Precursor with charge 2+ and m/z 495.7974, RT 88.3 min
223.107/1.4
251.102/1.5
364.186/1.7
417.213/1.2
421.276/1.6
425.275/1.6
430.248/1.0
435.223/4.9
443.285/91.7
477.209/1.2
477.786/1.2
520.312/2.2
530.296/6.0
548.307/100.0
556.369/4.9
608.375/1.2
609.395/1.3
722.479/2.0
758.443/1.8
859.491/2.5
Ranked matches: {"SYIALPLTL": "very strong, 99%"}
Theoretical neutral mass: 989.5797 Da
Error: +0.5 ppm
Intensity explained: 97%
Bond coverage: 6 of 8
Neutral mass: 989.580 Da
Order taken from the database: S1-Y2, P6-L7
Fragment matches: 223.107 (a2), 251.102 (b2), 364.186 (b3), 417.213 (b4-H2O), 425.275 (y4-H2O), 435.223 (b4), 443.285 (y4), 520.312 (a5), 530.296 (b5-H2O), 548.307 (b5), 556.369 (y5), 609.395 (y6-H2O), 722.479 (y7-H2O), 758.443 (b7), 859.491 (b8)

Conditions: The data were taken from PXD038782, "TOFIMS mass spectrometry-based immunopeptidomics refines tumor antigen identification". The sample was obtained from Homo sapiens. Recorded for this sample: extract: HLA ligand immunoaffinity purification; method: Orbitrap Fusion Lumos DDA. Which protease was used? None; the peptides were measured undigested. Acquired with CID fragmentation.